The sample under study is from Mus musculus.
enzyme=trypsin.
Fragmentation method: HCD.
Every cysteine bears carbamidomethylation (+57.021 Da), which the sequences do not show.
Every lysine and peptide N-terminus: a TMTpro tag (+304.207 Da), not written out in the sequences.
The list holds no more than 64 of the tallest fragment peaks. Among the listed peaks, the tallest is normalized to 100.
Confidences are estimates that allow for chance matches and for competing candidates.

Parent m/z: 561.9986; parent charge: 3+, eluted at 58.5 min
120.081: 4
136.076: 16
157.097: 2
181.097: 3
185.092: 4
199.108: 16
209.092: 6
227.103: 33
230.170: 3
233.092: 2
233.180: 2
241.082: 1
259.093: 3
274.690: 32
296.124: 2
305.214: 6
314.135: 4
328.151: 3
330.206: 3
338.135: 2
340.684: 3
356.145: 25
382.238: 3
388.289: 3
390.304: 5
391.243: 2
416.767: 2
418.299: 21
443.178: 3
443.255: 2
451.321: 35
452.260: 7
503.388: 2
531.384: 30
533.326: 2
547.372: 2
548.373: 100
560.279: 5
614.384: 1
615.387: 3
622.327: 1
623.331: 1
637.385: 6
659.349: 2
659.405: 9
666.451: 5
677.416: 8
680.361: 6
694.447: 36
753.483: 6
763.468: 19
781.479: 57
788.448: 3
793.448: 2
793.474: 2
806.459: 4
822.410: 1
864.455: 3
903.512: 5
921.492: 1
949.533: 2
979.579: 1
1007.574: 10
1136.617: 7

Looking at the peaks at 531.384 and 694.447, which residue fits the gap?
Observed difference: 163.063. Matching residue: tyrosine (Y). Residue mass: 163.063.

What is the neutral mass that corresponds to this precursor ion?
The m/z less the proton mass (1.00728), all multiplied by 3, is 1682.974 Da.

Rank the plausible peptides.
#1 LLYSPEEPK (confident)

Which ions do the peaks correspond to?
{"136.076": "Imm-Y", "157.097": "internal SP-CO", "185.092": "internal SP", "199.108": "internal PE-CO", "209.092": "internal PE-H2O", "227.103": "internal PE", "241.082": "internal EE-H2O", "259.093": "internal EE", "274.690": "y2^2", "296.124": "internal SPE-H2O", "305.214": "cleaved tag", "314.135": "internal SPE", "330.206": "y3-H2O^2", "338.135": "internal PEE-H2O", "356.145": "internal PEE", "390.304": "a1", "418.299": "b1", "443.178": "internal SPEE", "443.255": "y5-H2O^2", "451.321": "y1", "452.260": "y5^2", "503.388": "a2", "531.384": "b2", "548.373": "y2", "659.405": "y3-H2O", "666.451": "a3", "677.416": "y3", "694.447": "b3", "753.483": "a4", "763.468": "b4-H2O", "781.479": "b4", "788.448": "y4-H2O", "806.459": "y4", "903.512": "y5", "979.579": "a6", "1007.574": "b6", "1136.617": "b7"}

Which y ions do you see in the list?
y1, y2, y3, y4 and y5.